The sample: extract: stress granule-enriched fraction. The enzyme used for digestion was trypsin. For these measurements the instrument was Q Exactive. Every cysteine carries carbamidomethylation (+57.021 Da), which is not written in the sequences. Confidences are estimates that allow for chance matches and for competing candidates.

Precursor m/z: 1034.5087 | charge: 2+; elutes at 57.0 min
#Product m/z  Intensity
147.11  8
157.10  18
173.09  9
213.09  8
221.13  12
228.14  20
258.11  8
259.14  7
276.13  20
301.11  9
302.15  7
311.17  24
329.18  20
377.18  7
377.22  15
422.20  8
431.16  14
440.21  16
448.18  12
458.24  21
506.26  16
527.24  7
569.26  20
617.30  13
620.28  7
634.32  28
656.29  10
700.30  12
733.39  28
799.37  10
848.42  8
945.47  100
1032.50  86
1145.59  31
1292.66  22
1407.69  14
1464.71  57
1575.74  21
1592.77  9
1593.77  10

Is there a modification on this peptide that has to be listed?
The answer is no.

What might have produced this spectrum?
1. GVATFQGDFLSPDVQEMVK [99%]

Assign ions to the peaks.
  147.11 y1
  377.22 y3
  506.26 y4
  634.32 y5
  733.39 y6
  848.42 y7
  945.47 y8
  1032.50 y9
  1145.59 y10
  1292.66 y11
  1407.69 y12
  1464.71 y13
  1592.77 y14
  157.10 b2
  228.14 b3
  329.18 b4
  617.30 y5-NH3
  1575.74 y14-NH3
  311.17 b4-H2O
  458.24 b5-H2O
  173.09 int(AT)
  213.09 int(PD)
  258.11 int(QE)
  276.13 int(FQ)
  301.11 int(QGD)
  377.18 int(TFQ)
  440.21 int(PDVQ)
  448.18 int(FQGD)
  569.26 int(PDVQE)
  700.30 int(PDVQEM)
  1593.77 y14 isotope

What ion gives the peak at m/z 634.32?
The annotation at m/z 634.32 is y5, which stands for the last 5 residues (QEMVK), charge 1+.

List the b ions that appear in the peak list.
b2, b3 and b4.

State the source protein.
rRNA methyltransferase 2, mitochondrial (FUG_LOCUS179157, A0A4U9EKN1, Gibberella zeae), residues 117 to 135.

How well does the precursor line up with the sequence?
With a calculated m/z of 1034.5064, the error comes to +2.2 ppm.